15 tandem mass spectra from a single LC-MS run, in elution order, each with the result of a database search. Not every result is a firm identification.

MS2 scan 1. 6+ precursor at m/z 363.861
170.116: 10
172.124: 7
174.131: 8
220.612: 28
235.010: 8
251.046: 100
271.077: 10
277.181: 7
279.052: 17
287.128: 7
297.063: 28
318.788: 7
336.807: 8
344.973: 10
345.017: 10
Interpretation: not identified

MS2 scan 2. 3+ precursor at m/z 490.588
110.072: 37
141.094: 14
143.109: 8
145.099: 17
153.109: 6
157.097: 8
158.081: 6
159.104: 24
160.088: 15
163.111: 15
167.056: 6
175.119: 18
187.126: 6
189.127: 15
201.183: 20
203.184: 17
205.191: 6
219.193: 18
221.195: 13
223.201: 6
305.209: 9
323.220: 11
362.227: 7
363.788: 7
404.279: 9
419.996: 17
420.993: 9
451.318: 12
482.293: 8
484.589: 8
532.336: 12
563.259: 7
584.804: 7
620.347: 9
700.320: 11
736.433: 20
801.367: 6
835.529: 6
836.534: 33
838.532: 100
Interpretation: (itraq8)-VQHTHEQMR
Confidence in the match: 0.90
Molecular formula: C54[13C]7H100N21[15N]O18S
Protein match: DNA 3'-5' helicase (C7M84_002569, A0A423TQF2)
Location: 261-269
Fragment ions:
110.072	imm(H)
175.119	y(1)
305.209	intact tag
404.279	b(1)
484.589	prec-H2O+++
532.336	b(2)
563.259	y(4)
700.320	y(5)
801.367	y(6)

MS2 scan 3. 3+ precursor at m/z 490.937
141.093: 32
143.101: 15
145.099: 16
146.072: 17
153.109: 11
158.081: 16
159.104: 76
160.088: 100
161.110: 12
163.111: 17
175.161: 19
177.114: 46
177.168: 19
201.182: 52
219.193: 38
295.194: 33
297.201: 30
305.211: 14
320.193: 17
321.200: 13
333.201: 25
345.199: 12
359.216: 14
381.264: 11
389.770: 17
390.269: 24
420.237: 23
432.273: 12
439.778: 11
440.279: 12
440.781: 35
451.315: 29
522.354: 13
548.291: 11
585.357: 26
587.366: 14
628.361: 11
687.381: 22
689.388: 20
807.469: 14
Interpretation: (itraq8)-DQQSDAAK(itraq8)
Confidence in the match: 0.70
Fragment ions:
297.201	y(3)++
305.211	intact tag
420.237	b(1)
451.315	y(1)
522.354	y(2)
548.291	b(2)

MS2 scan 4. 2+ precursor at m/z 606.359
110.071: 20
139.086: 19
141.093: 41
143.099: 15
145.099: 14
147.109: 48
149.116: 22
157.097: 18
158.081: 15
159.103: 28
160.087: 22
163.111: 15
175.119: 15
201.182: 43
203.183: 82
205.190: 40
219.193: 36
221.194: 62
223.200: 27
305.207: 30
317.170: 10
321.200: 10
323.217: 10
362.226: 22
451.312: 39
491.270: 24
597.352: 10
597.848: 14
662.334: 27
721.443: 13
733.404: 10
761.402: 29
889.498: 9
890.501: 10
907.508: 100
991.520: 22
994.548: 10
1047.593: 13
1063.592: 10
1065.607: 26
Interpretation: (itraq8)-GEGGGVK(itraq8)
Confidence in the match: 0.50
Fragment ions:
305.207	intact tag
362.226	b(1)
451.312	y(1)
491.270	b(2)
597.352	prec-H2O++
597.848	prec-NH3++
662.334	b(5)
721.443	y(5)
733.404	a(6)
761.402	b(6)

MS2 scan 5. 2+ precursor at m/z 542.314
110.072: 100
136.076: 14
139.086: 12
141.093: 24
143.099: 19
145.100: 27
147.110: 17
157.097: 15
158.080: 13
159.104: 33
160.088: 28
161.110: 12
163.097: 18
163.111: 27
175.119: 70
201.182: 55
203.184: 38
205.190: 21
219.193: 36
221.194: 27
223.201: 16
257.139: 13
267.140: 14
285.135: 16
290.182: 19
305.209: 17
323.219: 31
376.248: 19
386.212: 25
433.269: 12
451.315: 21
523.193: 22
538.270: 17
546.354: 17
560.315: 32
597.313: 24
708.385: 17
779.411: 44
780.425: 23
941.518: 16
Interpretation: unknown

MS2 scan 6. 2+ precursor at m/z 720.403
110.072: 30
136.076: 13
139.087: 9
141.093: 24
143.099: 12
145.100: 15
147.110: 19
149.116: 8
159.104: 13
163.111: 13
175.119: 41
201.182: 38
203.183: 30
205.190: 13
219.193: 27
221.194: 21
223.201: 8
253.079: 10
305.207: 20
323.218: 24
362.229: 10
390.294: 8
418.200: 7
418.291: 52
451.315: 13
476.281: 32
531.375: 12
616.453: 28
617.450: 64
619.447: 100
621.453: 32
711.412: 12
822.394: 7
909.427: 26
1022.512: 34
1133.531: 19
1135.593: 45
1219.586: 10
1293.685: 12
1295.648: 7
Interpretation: (itraq8)-LISGSSDTVTR
Confidence in the match: 0.85
Molecular formula: C53[13C]7H106N17[15N]O22
Fragment ions:
175.119	y(1)
418.291	b(1)
476.281	y(4)
531.375	b(2)
822.394	y(8)
909.427	y(9)
1022.512	y(10)

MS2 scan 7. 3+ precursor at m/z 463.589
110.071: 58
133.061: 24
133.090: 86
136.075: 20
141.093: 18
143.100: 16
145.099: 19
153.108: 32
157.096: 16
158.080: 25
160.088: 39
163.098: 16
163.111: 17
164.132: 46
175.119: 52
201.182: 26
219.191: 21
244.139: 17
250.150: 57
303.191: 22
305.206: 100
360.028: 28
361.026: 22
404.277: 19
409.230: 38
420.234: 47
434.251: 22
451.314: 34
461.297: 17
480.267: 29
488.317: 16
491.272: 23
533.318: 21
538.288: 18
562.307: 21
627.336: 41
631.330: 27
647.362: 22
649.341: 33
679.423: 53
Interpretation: (itraq8)-EGASLFAPHR
Confidence in the match: 0.98
Molecular formula: C55[13C]7H97N18[15N]O17
Protein match: Uncharacterized protein (C7M84_022236, A0A3R7MJS8)
Location: 864-873
Fragment ions:
110.071	imm(H)
175.119	y(1)
409.230	y(3)
434.251	b(1)
480.267	y(4)
491.272	b(2)
562.307	b(3)
627.336	y(5)
631.330	b(4)-H2O
649.341	b(4)

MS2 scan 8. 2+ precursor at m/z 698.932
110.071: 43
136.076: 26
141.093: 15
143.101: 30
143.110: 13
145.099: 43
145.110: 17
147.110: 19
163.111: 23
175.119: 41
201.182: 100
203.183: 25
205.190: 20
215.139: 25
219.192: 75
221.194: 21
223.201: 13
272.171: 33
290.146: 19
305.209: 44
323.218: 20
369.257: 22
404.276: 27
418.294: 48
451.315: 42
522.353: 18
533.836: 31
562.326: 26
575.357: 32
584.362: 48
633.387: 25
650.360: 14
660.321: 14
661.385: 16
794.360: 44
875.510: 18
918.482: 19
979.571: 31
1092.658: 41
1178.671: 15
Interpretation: (itraq8)-LSQLEAK(itraq8)
Confidence in the match: 0.25
Next best: (itraq8)-ISQLEAK(itraq8) (prob. 0.25)
Mass alone cannot separate the I and L versions.
Fragment ions (top candidate):
305.209	intact tag
418.294	b(1)
451.315	y(1)
522.353	y(2)
633.387	b(3)
875.510	b(5)
979.571	y(6)

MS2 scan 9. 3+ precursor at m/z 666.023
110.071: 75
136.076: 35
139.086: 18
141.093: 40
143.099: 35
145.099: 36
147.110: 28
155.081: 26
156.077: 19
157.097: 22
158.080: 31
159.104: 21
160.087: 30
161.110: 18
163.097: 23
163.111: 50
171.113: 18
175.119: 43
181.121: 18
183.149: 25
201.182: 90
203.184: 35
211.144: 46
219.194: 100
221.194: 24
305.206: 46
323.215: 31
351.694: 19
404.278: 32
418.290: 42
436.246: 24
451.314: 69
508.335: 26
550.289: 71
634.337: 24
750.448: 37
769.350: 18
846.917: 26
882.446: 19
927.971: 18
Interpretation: unknown

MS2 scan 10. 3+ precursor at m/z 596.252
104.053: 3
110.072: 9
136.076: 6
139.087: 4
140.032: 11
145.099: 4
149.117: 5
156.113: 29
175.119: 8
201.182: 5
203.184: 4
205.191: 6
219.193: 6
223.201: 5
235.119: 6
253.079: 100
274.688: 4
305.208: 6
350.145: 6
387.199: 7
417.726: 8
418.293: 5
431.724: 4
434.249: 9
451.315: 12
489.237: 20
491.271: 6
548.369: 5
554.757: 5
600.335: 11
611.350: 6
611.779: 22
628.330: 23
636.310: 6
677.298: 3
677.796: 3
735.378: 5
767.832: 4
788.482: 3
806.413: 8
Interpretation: no reliable match

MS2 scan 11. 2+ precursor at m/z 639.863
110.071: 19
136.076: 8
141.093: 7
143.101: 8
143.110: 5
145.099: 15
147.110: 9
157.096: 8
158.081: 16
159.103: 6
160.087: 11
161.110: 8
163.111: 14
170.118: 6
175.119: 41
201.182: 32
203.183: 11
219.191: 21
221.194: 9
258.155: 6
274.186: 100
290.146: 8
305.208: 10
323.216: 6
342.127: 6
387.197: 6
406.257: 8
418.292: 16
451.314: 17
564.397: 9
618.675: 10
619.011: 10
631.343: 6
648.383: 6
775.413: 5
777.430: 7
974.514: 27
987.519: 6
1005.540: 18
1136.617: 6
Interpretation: (itraq8)-TLEELDVR
Confidence in the match: 0.65
Fragment ions:
175.119	y(1)
274.186	y(2)
406.257	b(1)
631.343	y(5)
648.383	b(3)
777.430	b(4)
987.519	b(6)-H2O
1005.540	b(6)

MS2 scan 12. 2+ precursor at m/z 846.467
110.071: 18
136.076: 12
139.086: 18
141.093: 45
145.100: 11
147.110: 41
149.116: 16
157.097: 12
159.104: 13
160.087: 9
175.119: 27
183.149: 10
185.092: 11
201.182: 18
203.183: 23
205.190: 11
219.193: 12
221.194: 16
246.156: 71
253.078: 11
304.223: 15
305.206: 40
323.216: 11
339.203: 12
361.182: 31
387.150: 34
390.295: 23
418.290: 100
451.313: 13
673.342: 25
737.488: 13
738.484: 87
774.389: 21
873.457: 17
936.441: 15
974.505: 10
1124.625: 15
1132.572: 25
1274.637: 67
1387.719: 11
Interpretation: (itraq8)-IPIQPISYDDAR
Confidence in the match: 0.85
Molecular formula: C69[13C]7H122N19[15N]O23
Protein match: glutamate carboxypeptidase II (C7M84_003149, A0A423TNU3)
Location: 299-310
Fragment ions:
136.076	imm(Y)
175.119	y(1)
246.156	y(2)
339.203	internal PIQ
361.182	y(3)
738.484	b(4)-H2O
936.441	y(8)
1274.637	y(11)

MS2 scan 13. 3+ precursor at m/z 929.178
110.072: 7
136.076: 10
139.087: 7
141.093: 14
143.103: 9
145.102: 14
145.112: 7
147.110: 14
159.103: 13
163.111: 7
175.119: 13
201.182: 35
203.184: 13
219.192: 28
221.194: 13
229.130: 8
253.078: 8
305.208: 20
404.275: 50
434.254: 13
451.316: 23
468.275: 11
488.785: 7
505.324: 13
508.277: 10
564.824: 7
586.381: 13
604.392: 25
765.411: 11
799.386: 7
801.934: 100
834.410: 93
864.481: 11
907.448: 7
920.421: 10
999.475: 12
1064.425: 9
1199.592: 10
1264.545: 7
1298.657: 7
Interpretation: unknown

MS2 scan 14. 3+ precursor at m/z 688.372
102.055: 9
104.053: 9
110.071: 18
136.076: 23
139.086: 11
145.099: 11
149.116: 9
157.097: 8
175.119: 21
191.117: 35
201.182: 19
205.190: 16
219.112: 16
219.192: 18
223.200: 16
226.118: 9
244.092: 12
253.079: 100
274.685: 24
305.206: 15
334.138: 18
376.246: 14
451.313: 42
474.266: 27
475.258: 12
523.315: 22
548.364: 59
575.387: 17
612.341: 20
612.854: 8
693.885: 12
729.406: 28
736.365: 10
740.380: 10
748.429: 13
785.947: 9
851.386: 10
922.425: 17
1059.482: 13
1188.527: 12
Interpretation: (itraq8)-AFPQVTEFVQHSVNR
Confidence in the match: 0.80
Fragment ions:
102.055	imm(E)
110.071	imm(H)
175.119	y(1)
376.246	b(1)
475.258	y(4)
523.315	b(2)
740.380	y(6)
748.429	b(4)

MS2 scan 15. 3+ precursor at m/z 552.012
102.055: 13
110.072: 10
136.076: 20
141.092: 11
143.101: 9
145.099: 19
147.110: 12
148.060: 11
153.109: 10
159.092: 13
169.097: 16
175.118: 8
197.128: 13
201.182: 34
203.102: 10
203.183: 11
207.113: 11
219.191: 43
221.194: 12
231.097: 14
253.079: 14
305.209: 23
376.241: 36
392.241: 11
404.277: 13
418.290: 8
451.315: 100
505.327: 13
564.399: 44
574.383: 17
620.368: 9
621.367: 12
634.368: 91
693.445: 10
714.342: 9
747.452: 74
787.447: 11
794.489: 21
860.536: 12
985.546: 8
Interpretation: (itraq8)-SLELITEIK(itraq8)
Confidence in the match: 0.99
Molecular formula: C61[13C]14H132N16[15N]2O22
Protein match: Biogenesis of lysosome-related organelles complex 1 subunit 5 (C7M84_000776, A0A3R7QJ38)
Location: 48-56
Fragment ions:
102.055	imm(E)
203.102	internal TE-CO
231.097	internal TE
305.209	intact tag
392.241	b(1)
451.315	y(1)
505.327	b(2)
564.399	y(2)
634.368	b(3)
693.445	y(3)
747.452	b(4)
794.489	y(4)
860.536	b(5)

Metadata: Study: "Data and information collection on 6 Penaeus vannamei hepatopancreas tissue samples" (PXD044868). Source species: Penaeus vannamei. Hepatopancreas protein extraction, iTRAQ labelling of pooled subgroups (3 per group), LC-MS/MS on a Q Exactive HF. Sample conditions: material: hepatopancreas; treatment: white spot syndrome virus infection; time: 12 h post infection. Digestion of the proteins employed trypsin. Spectra were acquired on Q Exactive HF.